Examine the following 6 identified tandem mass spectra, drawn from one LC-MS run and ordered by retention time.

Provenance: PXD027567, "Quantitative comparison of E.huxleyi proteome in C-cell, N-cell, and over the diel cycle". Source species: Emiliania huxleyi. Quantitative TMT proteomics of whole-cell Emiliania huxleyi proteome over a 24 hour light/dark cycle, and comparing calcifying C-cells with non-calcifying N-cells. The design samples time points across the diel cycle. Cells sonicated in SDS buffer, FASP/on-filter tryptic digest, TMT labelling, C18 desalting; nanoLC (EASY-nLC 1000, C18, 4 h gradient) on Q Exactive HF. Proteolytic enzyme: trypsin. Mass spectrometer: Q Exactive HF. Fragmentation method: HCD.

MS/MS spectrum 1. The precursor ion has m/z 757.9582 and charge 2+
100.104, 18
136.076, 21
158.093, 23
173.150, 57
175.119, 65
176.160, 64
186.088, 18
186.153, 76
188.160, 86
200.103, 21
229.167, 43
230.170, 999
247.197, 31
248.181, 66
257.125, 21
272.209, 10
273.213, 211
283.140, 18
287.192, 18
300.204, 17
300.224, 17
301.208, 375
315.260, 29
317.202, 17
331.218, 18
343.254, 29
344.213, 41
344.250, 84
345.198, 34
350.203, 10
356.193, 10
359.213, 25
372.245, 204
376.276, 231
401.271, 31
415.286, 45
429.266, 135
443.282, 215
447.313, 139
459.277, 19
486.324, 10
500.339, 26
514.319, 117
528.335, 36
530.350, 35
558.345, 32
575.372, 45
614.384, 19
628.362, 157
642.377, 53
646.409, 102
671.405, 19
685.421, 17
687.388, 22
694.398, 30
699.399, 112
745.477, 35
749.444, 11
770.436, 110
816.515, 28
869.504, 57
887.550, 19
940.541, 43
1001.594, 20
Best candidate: [TMT6plex]-AAAANAAVAQAK[TMT6plex], firm
Peak assignments:
m/z 230.170: whole tag
m/z 301.208: b1
m/z 376.276: y1
m/z 443.282: b3
m/z 273.213: a1
m/z 372.245: b2
m/z 628.362: b5
m/z 447.313: y2
m/z 514.319: b4
m/z 699.399: b6
m/z 770.436: b7
m/z 646.409: y4
m/z 344.250: a2
m/z 869.504: b8
m/z 415.286: a3
m/z 575.372: y3
m/z 940.541: b9
m/z 745.477: y5
m/z 558.345: y3-17
m/z 816.515: y6
m/z 158.093: int(AN-28)
m/z 257.125: int(AAN)
m/z 200.103: int(AQ)
m/z 1001.594: y8
m/z 671.405: a6
m/z 887.550: y7
m/z 186.088: int(AN)
m/z 749.444: prec-17^2
m/z 486.324: a4
m/z 356.193: int(NAAV)

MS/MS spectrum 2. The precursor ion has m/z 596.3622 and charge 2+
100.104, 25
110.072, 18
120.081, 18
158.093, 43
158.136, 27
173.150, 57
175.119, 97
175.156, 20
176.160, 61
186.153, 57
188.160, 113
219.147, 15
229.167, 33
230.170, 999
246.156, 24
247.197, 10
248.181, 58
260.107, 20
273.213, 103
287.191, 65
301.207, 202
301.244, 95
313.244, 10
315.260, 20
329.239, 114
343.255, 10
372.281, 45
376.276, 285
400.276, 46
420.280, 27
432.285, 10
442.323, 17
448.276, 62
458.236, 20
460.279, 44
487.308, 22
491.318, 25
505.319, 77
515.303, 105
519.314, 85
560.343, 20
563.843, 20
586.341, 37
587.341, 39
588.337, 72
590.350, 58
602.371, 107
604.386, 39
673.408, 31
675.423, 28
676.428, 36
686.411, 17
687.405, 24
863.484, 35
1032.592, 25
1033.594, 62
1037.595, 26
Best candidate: [TMT6plex]-AFAAPEK[TMT6plex], firm
Peak assignments:
m/z 230.170: whole tag
m/z 376.276: y1
m/z 301.207: b1
m/z 602.371: y3
m/z 273.213: a1
m/z 519.314: b3
m/z 505.319: y2
m/z 448.276: b2
m/z 590.350: b4
m/z 673.408: y4
m/z 420.280: a2
m/z 491.318: a3
m/z 687.405: b5
m/z 487.308: y2-18
m/z 120.081: Imm-F

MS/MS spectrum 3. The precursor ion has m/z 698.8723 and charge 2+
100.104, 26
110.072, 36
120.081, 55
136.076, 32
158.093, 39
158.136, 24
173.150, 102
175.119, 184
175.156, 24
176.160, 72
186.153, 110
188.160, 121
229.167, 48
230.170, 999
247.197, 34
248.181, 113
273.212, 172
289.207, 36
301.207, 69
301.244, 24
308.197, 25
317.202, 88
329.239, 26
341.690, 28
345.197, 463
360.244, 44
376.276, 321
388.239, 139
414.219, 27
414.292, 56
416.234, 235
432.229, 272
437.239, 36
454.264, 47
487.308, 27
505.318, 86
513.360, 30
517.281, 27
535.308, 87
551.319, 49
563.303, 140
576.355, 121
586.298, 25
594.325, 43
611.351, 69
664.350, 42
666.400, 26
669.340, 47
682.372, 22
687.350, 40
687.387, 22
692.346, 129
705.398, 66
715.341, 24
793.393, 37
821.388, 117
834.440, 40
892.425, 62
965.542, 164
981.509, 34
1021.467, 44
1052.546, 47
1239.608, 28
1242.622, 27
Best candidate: [TMT6plex]-DAFEEAEK[TMT6plex], firm
Peak assignments:
m/z 230.170: whole tag
m/z 345.197: b1
m/z 376.276: y1
m/z 416.234: b2
m/z 563.303: b3
m/z 388.239: a2
m/z 692.346: b4
m/z 576.355: y3
m/z 821.388: b5
m/z 317.202: a1
m/z 535.308: a3
m/z 505.318: y2
m/z 705.398: y4
m/z 892.425: b6
m/z 120.081: Imm-F
m/z 1052.546: y7
m/z 1021.467: b7
m/z 664.350: a4
m/z 834.440: y5
m/z 793.393: a5
m/z 981.509: y6
m/z 487.308: y2-18
m/z 687.387: y4-18

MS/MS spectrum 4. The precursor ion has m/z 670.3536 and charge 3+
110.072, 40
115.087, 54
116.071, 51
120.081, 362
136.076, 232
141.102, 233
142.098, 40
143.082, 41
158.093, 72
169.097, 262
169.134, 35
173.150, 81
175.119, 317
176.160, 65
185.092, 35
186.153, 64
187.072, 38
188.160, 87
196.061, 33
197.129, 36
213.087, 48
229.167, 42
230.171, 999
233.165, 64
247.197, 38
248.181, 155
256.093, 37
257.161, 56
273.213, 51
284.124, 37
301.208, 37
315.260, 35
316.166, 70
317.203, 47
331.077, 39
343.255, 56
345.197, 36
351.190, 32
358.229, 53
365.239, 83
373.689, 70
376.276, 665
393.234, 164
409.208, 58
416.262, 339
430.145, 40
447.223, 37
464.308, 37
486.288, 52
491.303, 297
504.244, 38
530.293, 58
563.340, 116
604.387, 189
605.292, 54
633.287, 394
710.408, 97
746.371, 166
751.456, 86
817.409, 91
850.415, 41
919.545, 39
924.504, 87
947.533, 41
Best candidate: [TMT6plex]-GC[Carbamidomethyl]GELAASDPAFLDK[TMT6plex], firm
Peak assignments:
m/z 230.171: whole tag
m/z 376.276: y1
m/z 633.287: b4
m/z 120.081: Imm-F
m/z 491.303: y2
m/z 604.387: y3
m/z 746.371: b5
m/z 817.409: b6
m/z 751.456: y4
m/z 316.166: int(PAF)
m/z 605.292: a4
m/z 919.545: y6
m/z 504.244: b3
m/z 447.223: b2
m/z 284.124: int(DPA)
Likely interfering peptide: [TMT6plex]-YVAFVDAAVR (2+, m/z 670.38): y1 175.119, y4 416.262, b3 563.340, b4 710.408, b6 924.504, y9 947.533

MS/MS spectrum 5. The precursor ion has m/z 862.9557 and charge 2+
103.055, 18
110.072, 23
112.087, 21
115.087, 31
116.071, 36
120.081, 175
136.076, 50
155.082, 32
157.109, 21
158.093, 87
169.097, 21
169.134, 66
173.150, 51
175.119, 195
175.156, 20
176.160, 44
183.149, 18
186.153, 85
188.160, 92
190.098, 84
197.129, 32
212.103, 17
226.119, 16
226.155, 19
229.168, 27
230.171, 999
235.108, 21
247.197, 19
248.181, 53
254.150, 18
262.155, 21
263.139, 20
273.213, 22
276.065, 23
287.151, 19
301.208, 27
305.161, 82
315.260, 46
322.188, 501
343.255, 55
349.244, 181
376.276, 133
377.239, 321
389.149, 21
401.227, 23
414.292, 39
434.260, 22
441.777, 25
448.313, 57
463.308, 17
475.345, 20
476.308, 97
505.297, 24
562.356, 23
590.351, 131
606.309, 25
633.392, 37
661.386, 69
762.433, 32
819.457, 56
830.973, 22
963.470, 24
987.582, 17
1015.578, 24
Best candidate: [TMT6plex]-FVNATGPVLC[Carbamidomethyl]DFR, firm
Peak assignments:
m/z 230.171: whole tag
m/z 322.188: y2
m/z 377.239: b1
m/z 175.119: y1
m/z 349.244: a1
m/z 120.081: Imm-F
m/z 590.351: b3
m/z 476.308: b2
m/z 158.093: y1-17
m/z 305.161: y2-17
m/z 661.386: b4
m/z 169.134: int(PV-28)
m/z 448.313: a2
m/z 819.457: b6
m/z 633.392: a4
m/z 155.082: int(GP)
m/z 762.433: b5
m/z 197.129: int(PV)
m/z 963.470: y8
m/z 1015.578: b8
m/z 276.065: int(C[Carbamidomethyl]D)
m/z 562.356: a3
m/z 112.087: Imm-R-17
m/z 157.109: y1-18
m/z 389.149: int(LC[Carbamidomethyl]D)
m/z 254.150: int(GPV)
m/z 987.582: a8

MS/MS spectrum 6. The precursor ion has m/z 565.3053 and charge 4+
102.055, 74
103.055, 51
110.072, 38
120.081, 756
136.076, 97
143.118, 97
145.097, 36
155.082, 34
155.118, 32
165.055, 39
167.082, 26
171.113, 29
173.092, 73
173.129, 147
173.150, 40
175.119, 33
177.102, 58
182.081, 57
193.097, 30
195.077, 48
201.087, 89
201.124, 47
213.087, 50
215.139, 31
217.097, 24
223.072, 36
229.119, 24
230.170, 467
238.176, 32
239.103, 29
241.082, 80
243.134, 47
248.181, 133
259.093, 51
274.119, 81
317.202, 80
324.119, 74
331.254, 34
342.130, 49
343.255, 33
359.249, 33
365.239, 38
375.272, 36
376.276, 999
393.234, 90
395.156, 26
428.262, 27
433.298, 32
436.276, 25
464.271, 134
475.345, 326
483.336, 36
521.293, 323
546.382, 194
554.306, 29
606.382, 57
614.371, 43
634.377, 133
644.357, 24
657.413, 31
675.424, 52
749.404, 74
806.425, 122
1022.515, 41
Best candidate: [TMT6plex]-YAGLDGFSIEETAEAVK[TMT6plex], firm
Peak assignments:
m/z 376.276: y1
m/z 120.081: Imm-F
m/z 230.170: whole tag
m/z 475.345: y2
m/z 521.293: b3
m/z 546.382: y3
m/z 173.129: int(SI-28)
m/z 464.271: b2
m/z 634.377: b4
m/z 806.425: b6
m/z 136.076: Imm-Y
m/z 143.118: int(GL-28)
m/z 393.234: b1
m/z 201.087: int(AE)
m/z 241.082: int(EE-18)
m/z 102.055: Imm-E
m/z 749.404: b5
m/z 173.092: int(TA)
m/z 606.382: a4
m/z 675.424: y4
m/z 259.093: int(EE)
m/z 201.124: int(SI)
m/z 243.134: int(IE)
m/z 1022.515: b8-18
m/z 365.239: a1
m/z 145.097: int(TA-28)
m/z 155.082: int(TA-18)
m/z 359.249: y1-17
m/z 238.176: y2^2
m/z 657.413: y4-18
m/z 215.139: int(IE-28)
m/z 171.113: int(GL)
m/z 436.276: a2
m/z 644.357: y10-18^2
m/z 229.119: int(LD)